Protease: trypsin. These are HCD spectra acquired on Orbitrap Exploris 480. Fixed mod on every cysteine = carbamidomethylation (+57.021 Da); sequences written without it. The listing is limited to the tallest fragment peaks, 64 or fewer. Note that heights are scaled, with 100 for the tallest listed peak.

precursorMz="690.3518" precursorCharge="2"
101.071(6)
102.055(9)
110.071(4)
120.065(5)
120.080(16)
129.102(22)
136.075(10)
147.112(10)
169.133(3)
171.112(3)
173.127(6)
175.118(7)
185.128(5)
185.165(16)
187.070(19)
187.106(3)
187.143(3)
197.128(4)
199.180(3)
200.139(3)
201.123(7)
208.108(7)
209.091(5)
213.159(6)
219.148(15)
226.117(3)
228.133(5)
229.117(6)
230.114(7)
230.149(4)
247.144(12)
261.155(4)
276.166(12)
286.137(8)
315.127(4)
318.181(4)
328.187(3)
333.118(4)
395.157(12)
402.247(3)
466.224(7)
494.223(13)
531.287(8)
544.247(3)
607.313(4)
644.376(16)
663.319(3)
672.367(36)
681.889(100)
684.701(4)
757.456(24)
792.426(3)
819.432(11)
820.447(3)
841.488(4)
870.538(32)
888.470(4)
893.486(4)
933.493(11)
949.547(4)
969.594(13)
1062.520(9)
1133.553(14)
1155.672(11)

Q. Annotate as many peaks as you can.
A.
m/z 175.118: y1
m/z 276.166: y2
m/z 672.367: y6
m/z 819.432: y7
m/z 1062.520: y9
m/z 1133.553: y10
m/z 247.144: b2
m/z 318.181: b3
m/z 219.148: a2
m/z 315.127: internal AEN
m/z 102.055: imm E
m/z 120.080: imm F

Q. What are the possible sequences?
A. VFAENFPIADTR
Match probability: 99%

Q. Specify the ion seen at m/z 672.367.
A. The peak at m/z 672.367 is assigned to y6, which represents the last 6 residues (PIADTR), charge 1+.